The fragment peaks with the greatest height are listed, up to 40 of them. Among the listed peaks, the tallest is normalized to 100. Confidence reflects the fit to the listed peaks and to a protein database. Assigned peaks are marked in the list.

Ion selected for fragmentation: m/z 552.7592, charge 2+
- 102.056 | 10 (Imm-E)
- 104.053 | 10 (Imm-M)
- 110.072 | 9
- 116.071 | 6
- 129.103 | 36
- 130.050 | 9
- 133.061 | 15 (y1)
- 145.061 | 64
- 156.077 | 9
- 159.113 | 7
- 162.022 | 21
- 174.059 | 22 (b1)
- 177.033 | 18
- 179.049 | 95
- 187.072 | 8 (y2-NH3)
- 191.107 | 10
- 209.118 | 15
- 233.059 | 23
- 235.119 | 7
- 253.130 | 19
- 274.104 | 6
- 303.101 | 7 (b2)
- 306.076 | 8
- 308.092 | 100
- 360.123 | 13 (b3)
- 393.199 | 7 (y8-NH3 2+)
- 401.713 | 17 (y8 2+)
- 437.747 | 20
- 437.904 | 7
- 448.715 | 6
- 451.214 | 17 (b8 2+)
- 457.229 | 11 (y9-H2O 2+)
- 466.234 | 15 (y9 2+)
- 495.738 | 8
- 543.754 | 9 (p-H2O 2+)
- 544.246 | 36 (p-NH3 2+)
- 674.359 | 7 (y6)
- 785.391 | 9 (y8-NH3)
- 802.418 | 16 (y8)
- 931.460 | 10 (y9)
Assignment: [Acetyl]-MEGAKRADAN
Certainty: almost certain
Intensity explained: 32%; Cleavages seen: 6 of 9; Observed mass: 1103.504 Da; Residues the ladder does not order: K5-D8

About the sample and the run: Taxon: Mus musculus. The peptides under study were measured in the absence of a protease digestion step. Acquired with HCD fragmentation.